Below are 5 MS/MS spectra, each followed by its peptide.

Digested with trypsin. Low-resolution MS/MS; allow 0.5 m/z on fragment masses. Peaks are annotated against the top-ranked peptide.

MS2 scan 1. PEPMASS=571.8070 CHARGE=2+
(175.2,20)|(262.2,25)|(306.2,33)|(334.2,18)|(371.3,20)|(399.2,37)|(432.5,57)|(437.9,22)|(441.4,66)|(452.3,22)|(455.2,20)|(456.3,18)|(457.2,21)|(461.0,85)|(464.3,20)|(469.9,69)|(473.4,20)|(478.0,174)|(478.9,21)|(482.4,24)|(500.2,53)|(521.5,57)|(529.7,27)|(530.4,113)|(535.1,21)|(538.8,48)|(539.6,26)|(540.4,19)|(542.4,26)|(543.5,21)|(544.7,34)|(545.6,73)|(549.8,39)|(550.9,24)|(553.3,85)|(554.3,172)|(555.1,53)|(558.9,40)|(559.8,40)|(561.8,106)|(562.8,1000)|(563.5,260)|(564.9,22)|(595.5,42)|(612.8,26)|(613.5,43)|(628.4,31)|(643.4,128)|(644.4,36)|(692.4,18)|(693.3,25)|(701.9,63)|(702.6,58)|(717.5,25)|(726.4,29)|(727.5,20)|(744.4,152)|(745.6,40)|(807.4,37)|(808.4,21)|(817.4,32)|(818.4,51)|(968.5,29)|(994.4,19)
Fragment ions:
175.2	y1
473.4	y4
530.4	y5
643.4	y6
744.4	y7
262.2	b3
399.2	b4
500.2	b5
613.5	b6
968.5	b10
726.4	y7-H2O
461.0	y9-H2O++
562.8	p-H2O++
644.4	y6 isotope
745.6	y7 isotope
Proposed peptide: GFGHTLGNALR (0.85); else GFGHTLGNAIR (0.15)
Leucine and isoleucine cannot be told apart here.
Molecular formula: C50H79N17O14
Calculated monoisotopic mass: 1141.5992 Da
Intensity explained: 44%
Cleavages seen: 6 of 10
Observed mass: 1141.599 Da
Residues whose order the peaks leave open: G1-G3, N8-L10

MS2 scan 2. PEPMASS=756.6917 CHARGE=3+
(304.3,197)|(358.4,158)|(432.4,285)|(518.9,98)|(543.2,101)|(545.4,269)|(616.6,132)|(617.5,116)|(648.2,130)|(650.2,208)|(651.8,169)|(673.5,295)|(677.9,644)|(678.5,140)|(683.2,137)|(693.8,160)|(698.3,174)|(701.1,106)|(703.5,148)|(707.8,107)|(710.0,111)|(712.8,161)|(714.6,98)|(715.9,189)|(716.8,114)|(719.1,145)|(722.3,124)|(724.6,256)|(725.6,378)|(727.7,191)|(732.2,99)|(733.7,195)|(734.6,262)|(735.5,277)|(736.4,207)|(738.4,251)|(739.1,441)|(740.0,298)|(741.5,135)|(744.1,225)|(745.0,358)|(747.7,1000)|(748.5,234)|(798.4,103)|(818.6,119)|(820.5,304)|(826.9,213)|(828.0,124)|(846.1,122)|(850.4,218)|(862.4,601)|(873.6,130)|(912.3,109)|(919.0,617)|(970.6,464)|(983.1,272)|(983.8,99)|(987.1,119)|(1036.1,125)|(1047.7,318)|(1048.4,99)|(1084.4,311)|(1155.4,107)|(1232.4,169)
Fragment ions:
304.3	y2
432.4	y3
545.4	y4
673.5	y6
820.5	y7
518.9	y9++
710.0	y13++
850.4	b8
798.4	b15++
826.9	b16++
862.4	b17++
919.0	b18++
983.1	b19++
1047.7	b20++
Proposed peptide: M[Oxidation]PSAVGYQPTLASEM[Oxidation]GALQER (0.90)
Molecular formula: C95H154N26O34S2
Calculated monoisotopic mass: 2267.0562 Da
Intensity explained: 27%
Cleavages seen: 9 of 20
Observed mass: 2267.053 Da
Residues whose order the peaks leave open: M1-Q8, P9-A12, S13-E14

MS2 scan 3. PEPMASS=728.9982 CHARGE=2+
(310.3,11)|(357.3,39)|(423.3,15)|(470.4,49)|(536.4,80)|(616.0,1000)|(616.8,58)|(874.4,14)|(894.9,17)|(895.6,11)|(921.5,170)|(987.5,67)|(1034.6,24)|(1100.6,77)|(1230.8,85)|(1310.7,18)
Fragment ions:
357.3	y3
470.4	y4
921.5	y8
1034.6	y9
1230.8	y11
616.0	y11++
423.3	b4
536.4	b5
874.4	b8
987.5	b9
1100.6	b10
Proposed peptide: ILPVIPQLIIPIK (0.98)
Molecular formula: C73H129N15O15
Calculated monoisotopic mass: 1455.9793 Da
Intensity explained: 93%
Cleavages seen: 6 of 12
Observed mass: 1455.982 Da
Residues whose order the peaks leave open: P3-V4, P6-L8, P11-K13

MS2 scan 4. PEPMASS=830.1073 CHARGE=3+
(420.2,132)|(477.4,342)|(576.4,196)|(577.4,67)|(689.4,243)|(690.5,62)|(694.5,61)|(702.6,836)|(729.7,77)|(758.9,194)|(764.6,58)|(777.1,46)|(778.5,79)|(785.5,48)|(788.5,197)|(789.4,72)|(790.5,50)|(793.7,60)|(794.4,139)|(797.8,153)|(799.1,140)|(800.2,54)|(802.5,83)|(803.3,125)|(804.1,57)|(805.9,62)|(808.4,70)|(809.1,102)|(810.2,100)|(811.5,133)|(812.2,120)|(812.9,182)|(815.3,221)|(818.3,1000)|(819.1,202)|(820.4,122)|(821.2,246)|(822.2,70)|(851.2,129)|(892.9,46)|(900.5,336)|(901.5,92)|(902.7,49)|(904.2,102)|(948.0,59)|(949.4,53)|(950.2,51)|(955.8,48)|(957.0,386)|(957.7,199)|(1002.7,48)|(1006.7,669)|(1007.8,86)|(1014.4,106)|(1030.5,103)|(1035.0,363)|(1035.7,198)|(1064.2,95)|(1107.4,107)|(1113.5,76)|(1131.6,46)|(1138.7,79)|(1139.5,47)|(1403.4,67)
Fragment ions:
420.2	y4
477.4	y5
576.4	y6
689.4	y7
788.5	y8
1030.5	y10
1138.7	y21++
794.4	b14++
851.2	b15++
957.0	b17++
1006.7	b18++
1035.0	b19++
1107.4	b21++
785.5	b14-H2O++
948.0	b17-H2O++
900.5	b8 or b16++
577.4	y6 isotope
690.5	y7 isotope
789.4	y8 isotope
Proposed peptide: VLEDSDLKKSDIDEIVLVGGSTR (0.90)
Molecular formula: C106H182N28O40
Calculated monoisotopic mass: 2487.3068 Da
Intensity explained: 38%
Cleavages seen: 9 of 22
Observed mass: 2487.300 Da
Residues whose order the peaks leave open: V1-L2, E3-D13, G20-S21, T22-R23

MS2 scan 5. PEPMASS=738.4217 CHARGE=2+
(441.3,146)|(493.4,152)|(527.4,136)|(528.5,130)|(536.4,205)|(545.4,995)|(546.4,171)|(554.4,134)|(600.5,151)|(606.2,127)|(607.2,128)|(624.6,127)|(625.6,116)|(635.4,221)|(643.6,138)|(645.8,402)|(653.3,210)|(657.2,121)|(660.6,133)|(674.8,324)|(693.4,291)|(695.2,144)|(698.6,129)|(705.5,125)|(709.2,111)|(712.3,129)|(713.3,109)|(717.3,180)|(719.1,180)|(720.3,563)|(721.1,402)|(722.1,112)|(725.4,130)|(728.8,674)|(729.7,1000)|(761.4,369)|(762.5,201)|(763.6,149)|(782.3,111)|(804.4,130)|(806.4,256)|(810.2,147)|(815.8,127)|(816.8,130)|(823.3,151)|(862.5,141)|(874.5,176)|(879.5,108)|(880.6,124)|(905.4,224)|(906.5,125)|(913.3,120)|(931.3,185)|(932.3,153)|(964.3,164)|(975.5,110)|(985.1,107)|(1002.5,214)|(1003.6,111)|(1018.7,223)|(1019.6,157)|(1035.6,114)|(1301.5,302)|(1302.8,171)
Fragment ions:
545.4	y4
823.3	y6
1035.6	y8
674.8	y12++
441.3	b6
554.4	b7
653.3	b8
931.3	b10
1301.5	b13
729.7	p-H2O++
546.4	y4 isotope
Proposed peptide: GAAGALLVYDITRR (0.85)
Molecular formula: C65H110N20O19
Calculated monoisotopic mass: 1474.8256 Da
Intensity explained: 28%
Cleavages seen: 6 of 13
Observed mass: 1474.829 Da
Residues whose order the peaks leave open: G1-A2, A3-L6, Y9-D10, I11-R13